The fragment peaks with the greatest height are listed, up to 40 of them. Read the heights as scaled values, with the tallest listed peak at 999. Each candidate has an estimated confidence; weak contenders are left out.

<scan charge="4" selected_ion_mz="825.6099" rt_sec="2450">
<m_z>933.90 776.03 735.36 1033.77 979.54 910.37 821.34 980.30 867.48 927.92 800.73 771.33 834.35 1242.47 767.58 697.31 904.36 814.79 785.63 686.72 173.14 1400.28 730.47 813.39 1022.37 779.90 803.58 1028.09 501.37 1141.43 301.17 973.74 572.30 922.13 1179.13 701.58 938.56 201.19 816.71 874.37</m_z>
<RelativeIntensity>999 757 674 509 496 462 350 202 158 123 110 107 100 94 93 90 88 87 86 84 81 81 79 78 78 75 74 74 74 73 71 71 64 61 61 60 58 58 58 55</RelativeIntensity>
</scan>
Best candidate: TVYHAEEIQC[+57.0215]NGRSFHKTC[+57.0215]FHC[+57.0215]MAC[+57.0215]R
Confidence in the match: 90%
Next best: n/a
Chemical formula: C137H207N45O41S5
Theoretical neutral mass: 3298.4100 Da
Precursor error: +0.2 ppm
Share of listed intensity explained: 60%
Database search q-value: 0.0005
Taxon: Pogona vitticeps
Order not fixed by the main ion series: T1-V2, E7-I8, Q9-R13, S14-K17, C19-F20, C22-R26
Peak annotations: 173.14: a2, 201.19: b2, 501.37: b4, 572.30: b5, 686.72: b17³⁺, 697.31: y5, 771.33: b13-NH3²⁺ or b13-H2O²⁺, 779.90: b13²⁺, 814.79: b14-H2O²⁺ or b14-NH3²⁺, 821.34: prec-H2O⁴⁺, 834.35: y6, 867.48: y20³⁺, 910.37: y21³⁺, 927.92: y22-H2O³⁺, 933.90: y22³⁺, 979.54: y23³⁺, 1033.77: y24³⁺, 1141.43: y8, 1179.13: y18²⁺, 1242.47: y9, 1400.28: y22²⁺

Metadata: Sample organism: Pogona vitticeps. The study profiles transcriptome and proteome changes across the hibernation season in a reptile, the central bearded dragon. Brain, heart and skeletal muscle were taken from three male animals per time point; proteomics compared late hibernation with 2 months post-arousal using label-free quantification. Digestion of the proteins employed trypsin. The spectra were recorded on Orbitrap Fusion Lumos. Fragments were measured at unit resolution, so match them within 0.5 m/z.